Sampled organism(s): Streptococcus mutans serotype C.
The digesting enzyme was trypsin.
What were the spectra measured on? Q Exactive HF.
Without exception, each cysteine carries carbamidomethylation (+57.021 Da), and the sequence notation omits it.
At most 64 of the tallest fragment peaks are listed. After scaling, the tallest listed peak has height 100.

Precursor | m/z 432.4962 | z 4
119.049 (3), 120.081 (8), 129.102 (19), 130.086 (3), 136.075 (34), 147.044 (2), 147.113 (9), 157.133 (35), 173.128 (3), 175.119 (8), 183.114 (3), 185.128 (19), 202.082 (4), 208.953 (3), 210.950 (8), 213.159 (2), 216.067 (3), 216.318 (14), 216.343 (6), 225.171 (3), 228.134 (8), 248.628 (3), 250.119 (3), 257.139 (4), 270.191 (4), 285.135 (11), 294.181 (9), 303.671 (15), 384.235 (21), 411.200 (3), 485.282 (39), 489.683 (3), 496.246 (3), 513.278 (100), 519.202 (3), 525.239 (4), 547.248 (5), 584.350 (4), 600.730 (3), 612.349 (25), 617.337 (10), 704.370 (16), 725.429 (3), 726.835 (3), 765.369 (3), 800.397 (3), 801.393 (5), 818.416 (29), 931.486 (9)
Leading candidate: RINEVLALNSSVHFK (prob. 99%)
Formula: C77H127N23O22
Calculated mass: 1725.9526 Da
Matched intensity: 75%
Cleavages seen: 11 of 14
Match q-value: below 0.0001
From protein: ABC transporter ATP-binding protein (IGS65_003585, A0AAX1K4C0)
Location: 324-338
Species: Streptococcus mutans
Matched peaks: 513.278 b4; 485.282 a4; 157.133 internal LA-CO; 818.416 y7; 612.349 b5; 384.235 b3; 129.102 y1-H2O; 185.128 internal LA; 704.370 y6; 285.135 internal HF; 617.337 y5; 931.486 y8; 294.181 y2; 147.113 y1; 228.134 internal IN; 120.081 F immonium; 801.393 y7-NH3; 257.139 b4^2; 270.191 b2; 584.350 a5; 202.082 internal NS; 725.429 b6; 800.397 y7-H2O; 248.628 b4-NH3^2; 496.246 b4-NH3; 130.086 y1-NH3; 411.200 internal SSVH; 213.159 internal VL